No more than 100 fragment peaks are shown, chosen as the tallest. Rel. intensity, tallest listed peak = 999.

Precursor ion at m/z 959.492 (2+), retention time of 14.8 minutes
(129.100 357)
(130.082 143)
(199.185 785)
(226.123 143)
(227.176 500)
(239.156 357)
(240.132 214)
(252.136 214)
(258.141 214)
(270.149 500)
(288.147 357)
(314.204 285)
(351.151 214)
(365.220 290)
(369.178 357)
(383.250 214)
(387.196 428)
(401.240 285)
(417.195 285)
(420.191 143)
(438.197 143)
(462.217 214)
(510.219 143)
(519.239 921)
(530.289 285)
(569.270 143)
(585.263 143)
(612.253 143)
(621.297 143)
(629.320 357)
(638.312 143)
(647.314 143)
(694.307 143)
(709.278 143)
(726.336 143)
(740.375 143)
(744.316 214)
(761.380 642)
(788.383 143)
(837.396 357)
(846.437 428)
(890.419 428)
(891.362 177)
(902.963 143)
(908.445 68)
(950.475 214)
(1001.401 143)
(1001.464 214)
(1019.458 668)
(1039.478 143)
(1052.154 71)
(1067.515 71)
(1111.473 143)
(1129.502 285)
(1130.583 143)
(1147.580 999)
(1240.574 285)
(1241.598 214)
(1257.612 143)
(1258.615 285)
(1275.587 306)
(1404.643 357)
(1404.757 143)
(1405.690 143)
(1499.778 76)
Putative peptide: IISSIEQKEENKGGEEK 0.99
Mods: none
Molecular formula: C80H136N22O32
Calculated monoisotopic mass: 1916.9691 Da
Explained intensity: 47%
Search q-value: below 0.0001
Protein match: 14-3-3 protein epsilon (YWHAE, A0A5F9DHA9)
Protein's organism: Oryctolagus cuniculus
Neutral mass: 1916.969 Da
Interpreted peaks:
mz,ion
462.22,y4
519.24,y5
761.38,y7
890.42,y8
1019.46,y9
1147.58,y10
638.31,y11^2
1404.64,y12
902.96,y16^2
227.18,b2
314.20,b3
401.24,b4
129.10,y1-H2O
258.14,y2-H2O
629.32,y6-H2O
1001.46,y9-H2O
1257.61,y11-H2O
1258.62,y11-NH3
694.31,y12-NH3^2
837.40,y15-H2O^2
950.48,precursor-H2O^2
417.20,internal SSIE

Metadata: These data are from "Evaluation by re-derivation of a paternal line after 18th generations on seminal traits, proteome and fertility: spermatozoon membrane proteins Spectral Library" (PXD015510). The sample derives from Oryctolagus cuniculus cuniculus. Recorded for this sample: strain: paternal line R; material: spermatozoa. The proteins underwent trypsin digestion. Instrument for these spectra: TripleTOF 5600.